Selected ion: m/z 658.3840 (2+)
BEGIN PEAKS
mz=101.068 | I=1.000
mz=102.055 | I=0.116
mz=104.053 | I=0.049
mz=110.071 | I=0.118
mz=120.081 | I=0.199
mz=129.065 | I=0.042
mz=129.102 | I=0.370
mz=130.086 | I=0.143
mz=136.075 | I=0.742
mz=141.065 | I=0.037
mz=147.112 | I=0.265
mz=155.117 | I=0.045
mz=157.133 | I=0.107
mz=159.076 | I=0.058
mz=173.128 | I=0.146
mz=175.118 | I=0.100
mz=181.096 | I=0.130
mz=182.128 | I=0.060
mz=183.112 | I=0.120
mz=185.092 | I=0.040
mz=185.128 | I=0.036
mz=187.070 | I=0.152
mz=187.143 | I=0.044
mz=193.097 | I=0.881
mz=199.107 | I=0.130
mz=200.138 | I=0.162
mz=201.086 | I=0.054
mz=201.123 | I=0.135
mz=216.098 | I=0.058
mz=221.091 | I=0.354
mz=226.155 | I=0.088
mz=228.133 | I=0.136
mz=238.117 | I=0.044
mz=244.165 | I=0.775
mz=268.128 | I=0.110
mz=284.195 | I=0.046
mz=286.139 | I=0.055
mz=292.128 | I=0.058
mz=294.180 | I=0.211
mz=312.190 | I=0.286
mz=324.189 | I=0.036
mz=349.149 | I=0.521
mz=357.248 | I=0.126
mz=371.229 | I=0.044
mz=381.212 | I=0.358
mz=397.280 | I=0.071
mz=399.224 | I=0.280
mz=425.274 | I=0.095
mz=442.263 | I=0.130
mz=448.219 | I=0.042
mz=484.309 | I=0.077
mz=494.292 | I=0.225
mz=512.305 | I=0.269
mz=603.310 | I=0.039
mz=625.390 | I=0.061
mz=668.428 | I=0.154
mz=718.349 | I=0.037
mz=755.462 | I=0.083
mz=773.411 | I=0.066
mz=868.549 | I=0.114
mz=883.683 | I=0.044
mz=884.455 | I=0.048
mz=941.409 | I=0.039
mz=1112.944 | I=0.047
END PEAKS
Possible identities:
#1 GYQVLSPTIIPK (99%)
Precursor mass error: -1.0 ppm; Matched intensity: 54%; Backbone bonds with an ion: 8 of 11; Protein: SH3b domain-containing protein (HMPREF9195_01378, A0AA87NLI9); Residues: 349-360; Neutral mass: 1314.753 Da
Marked peaks: 193.097 = a2, 244.165 = y2, 136.075 = Imm-Y, 349.149 = b3, 129.102 = y1-H2O, 221.091 = b2, 312.190 = int(PTI), 399.224 = int(LSPT), 147.112 = y1, 294.180 = int(PTI-H2O), 668.428 = y6, 130.086 = y1-NH3, 357.248 = y3, 868.549 = y8, 268.128 = int(SPT-H2O), 425.274 = int(PTII), 226.155 = y2-H2O, 755.462 = y7, 484.309 = y9++, 286.139 = int(SPT), 448.219 = b4

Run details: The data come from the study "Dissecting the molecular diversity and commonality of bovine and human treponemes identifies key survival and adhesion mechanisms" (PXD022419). Experimental condition: material: cell pellet. Cleavage enzyme: trypsin. Mass spectrometer used: Q Exactive.